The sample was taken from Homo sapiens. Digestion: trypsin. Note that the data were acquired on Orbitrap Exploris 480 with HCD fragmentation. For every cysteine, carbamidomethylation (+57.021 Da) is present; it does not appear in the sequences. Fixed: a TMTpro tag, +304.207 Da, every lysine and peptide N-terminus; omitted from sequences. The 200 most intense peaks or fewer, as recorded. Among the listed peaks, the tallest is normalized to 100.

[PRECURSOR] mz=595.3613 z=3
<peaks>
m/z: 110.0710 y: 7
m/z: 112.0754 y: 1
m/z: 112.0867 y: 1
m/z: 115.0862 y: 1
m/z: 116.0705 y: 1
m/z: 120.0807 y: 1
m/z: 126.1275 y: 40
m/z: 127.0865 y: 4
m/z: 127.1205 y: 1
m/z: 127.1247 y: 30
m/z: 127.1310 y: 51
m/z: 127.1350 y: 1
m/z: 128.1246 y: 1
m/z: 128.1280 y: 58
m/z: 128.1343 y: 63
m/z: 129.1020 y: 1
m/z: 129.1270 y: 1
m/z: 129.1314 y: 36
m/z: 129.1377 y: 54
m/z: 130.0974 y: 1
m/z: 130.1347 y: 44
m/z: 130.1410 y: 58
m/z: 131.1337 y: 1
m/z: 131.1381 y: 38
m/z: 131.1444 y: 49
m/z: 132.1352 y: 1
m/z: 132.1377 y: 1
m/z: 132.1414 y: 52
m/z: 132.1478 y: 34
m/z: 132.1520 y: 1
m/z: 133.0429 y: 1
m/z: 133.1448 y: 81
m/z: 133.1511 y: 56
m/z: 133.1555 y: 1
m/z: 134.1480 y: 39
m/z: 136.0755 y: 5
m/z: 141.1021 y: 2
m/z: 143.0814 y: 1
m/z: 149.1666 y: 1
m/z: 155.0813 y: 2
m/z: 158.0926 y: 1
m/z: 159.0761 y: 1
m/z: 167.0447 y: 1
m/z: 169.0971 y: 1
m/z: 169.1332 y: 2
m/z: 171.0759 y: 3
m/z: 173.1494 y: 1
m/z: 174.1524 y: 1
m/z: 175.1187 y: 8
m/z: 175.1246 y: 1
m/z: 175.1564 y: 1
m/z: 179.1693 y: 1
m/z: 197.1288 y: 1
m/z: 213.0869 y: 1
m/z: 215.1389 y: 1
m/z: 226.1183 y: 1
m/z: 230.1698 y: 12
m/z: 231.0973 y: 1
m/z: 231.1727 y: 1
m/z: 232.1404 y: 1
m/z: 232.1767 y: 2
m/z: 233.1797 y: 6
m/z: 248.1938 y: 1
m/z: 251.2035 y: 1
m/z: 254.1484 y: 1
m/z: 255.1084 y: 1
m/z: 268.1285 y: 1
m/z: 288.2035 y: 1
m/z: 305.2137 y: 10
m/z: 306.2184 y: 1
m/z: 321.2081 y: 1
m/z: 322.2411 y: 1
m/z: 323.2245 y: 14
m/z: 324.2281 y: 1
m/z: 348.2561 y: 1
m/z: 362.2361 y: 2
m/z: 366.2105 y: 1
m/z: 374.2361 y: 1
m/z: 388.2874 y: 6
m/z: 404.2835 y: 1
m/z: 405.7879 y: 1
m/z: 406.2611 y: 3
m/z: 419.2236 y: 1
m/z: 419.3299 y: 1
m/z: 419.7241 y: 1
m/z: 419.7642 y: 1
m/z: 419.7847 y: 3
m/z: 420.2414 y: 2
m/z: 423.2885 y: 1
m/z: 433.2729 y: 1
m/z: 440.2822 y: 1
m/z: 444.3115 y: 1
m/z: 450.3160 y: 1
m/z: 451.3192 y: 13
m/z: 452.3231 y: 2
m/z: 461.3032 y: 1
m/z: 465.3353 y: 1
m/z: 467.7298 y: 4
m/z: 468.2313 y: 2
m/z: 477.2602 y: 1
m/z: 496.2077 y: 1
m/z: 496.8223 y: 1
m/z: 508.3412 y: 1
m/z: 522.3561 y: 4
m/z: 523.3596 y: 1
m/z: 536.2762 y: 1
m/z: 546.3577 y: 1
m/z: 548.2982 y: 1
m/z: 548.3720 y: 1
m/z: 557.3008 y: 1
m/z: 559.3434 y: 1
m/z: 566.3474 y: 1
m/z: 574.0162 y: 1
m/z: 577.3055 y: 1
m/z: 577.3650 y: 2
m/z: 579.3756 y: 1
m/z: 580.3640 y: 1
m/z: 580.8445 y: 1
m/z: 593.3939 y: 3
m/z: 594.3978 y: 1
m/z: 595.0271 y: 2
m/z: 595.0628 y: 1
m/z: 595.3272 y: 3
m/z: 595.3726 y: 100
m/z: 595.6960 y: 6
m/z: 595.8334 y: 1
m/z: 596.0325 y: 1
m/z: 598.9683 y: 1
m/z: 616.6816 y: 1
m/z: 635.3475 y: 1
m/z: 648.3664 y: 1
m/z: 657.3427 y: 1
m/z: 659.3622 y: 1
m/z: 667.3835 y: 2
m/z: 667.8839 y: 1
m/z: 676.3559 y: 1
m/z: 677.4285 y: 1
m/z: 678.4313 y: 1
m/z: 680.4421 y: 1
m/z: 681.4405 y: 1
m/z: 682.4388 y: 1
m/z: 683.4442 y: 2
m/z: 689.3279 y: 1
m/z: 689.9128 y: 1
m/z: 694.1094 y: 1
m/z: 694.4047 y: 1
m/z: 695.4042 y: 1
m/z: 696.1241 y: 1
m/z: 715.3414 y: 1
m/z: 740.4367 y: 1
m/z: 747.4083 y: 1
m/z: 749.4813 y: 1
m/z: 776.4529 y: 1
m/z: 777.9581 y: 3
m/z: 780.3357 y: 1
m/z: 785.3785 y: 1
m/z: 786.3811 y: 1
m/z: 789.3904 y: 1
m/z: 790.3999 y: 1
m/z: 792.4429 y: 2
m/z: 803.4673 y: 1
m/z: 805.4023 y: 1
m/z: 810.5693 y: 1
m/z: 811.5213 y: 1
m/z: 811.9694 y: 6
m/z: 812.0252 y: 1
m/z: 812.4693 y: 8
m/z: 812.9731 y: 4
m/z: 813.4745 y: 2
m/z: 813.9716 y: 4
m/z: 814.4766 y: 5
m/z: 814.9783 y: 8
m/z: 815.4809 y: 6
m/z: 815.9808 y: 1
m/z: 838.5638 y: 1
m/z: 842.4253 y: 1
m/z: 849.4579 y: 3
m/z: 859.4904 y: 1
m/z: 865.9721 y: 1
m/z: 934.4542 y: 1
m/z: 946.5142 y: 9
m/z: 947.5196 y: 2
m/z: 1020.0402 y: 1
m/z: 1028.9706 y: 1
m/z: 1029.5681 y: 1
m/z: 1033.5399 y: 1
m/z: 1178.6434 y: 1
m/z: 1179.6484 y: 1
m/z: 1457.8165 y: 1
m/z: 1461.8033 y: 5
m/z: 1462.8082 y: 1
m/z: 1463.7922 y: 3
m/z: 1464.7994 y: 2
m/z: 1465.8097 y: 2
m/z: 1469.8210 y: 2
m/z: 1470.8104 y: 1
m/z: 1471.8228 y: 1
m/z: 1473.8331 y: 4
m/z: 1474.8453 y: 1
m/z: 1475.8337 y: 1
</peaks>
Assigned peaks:
reporter 126.1275
reporter 127.1205
reporter 127.1247
reporter 127.1310
reporter 127.1350
reporter 128.1246
reporter 128.1280
reporter 128.1343
reporter 129.1270
reporter 129.1314
reporter 129.1377
reporter 130.1347
reporter 130.1410
reporter 131.1337
reporter 131.1381
reporter 131.1444
reporter 132.1352
reporter 132.1377
reporter 132.1414
reporter 132.1478
reporter 132.1520
reporter 133.1448
reporter 133.1511
reporter 133.1555
reporter 134.1480
cleaved tag 305.2137
cleaved tag iso1 306.2184
b1 406.2611
b2++ 419.7847
y1 451.3192
y1 iso1 452.3231
b4++ 496.8223
y2 566.3474
b7++ 667.3835
b7++ iso1 667.8839
y7++ 689.9128
y4 792.4429
a2 810.5693
b2 838.5638
y5 849.4579
y6 946.5142
y6 iso1 947.5196
Proposed peptide: TKPGPEDK (98%)
Theoretical neutral mass: 1783.0661 Da
Matched intensity: 69%
Bonds covered: 6 of 7
Protein: Folate receptor beta (FOLR2, P14207)
Location: 39-46
Measured neutral mass: 1783.062 Da
Stretches of unproven order: P5-E6